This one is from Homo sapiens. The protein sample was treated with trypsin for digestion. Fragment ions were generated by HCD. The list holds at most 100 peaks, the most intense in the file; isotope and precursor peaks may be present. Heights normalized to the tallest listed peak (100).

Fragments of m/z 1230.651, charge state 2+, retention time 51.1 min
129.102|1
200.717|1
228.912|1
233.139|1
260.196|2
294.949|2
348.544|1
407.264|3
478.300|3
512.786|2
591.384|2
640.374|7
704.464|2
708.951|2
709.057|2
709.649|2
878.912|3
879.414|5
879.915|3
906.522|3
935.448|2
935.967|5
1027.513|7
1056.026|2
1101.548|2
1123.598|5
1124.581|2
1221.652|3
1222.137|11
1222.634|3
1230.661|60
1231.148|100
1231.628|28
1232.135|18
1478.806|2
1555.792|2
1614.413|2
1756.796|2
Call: RPVSSIPLTGDSQTDSDIIAFIK
Estimated probability: 0.90
Molecular formula: C108H178N28O37
Monoisotopic mass: 2459.2908 Da
Matched intensity: 21%
Neutral mass: 2459.287 Da
Stretches of unproven order: R1-I6, P7-D11, S12-D15, S16-D17, I22-K23
Assignments:
- y1-H2O, 129.102
- y2, 260.196
- y3, 407.264
- y4, 478.300
- y5, 591.384
- b6, 640.374
- y6, 704.464
- b17(2+), 878.912
- b17(2+) M+1, 879.414
- b17(2+) M+2, 879.915
- y8, 906.522
- b18(2+), 935.448
- b20(2+), 1027.513
- b11, 1123.598
- p-H2O(2+), 1221.652
- p-NH3(2+), 1222.137
- p-NH3(2+) M+1, 1222.634
- b17, 1756.796